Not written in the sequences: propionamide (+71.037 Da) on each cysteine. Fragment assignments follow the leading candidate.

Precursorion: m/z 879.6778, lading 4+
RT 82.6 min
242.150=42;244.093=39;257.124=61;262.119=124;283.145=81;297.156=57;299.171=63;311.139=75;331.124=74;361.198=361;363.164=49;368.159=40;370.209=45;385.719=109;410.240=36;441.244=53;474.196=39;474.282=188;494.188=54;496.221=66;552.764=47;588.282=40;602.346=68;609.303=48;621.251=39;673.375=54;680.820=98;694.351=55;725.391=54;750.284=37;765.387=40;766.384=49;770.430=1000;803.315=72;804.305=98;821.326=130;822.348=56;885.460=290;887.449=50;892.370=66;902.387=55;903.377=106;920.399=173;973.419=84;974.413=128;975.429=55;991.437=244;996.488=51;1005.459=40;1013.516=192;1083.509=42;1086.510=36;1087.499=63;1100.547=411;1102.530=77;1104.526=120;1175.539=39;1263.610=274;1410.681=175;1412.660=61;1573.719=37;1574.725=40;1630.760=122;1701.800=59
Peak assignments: 361.198 y2 +WR, 474.282 y3 +I, 602.346 y4 +Q, 673.375 y5 +A, 770.430 y6 +P, 385.719 y6²⁺, 885.460 y7 +D, 1013.516 y8 +Q, 1100.547 y9 +S, 1263.610 y10 +Y, 1410.681 y11 +F, 1630.760 y13 +GY, 262.119 b2 +FN, 363.164 b3 +T, 621.251 b5 +EE, 821.326 b7 +EA, 920.399 b8 +V, 991.437 b9 +A, 1104.526 b10 +I, 1701.800 b17, 996.488 y8-NH3, 474.196 b4-H2O, 803.315 b7-H2O, 804.305 b7-NH3, 902.387 b8-H2O, 903.377 b8-NH3, 973.419 b9-H2O, 974.413 b9-NH3, 1086.510 b10-H2O, 1087.499 b10-NH3, 242.150 internal QI, 244.093 internal QD, 257.124 internal ANA, 283.145 internal YF-CO, 297.156 internal PAQ, 299.171 internal IAN, 311.139 internal YF, 331.124 internal SQD, 368.159 internal GYF, 370.209 internal AIAN, 410.240 internal PAQI, 494.188 internal YSQD
Shortlist:
* FNTEEEAVAIANAANVGLAGYFYSQDPAQIWR (confidence 99%)
Modifications: none | Molecular formula: C159H231N41O50 | Calculated monoisotopic mass: 3514.6793 Da | Error: +0.8 ppm | Protein match: Succinate-semialdehyde dehydrogenase (ALDH5A1, A0AAA9TXM1) | Residues: 440-471

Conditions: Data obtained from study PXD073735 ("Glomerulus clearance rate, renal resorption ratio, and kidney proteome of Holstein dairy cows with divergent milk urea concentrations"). The sample was obtained from Bos taurus. Conditions of this sample: strain: German Holstein; material: kidney cortex and medulla; medium: total mixed ration, 15% crude protein. Enzyme: trypsin. The mass spectrometer was Q Exactive HF.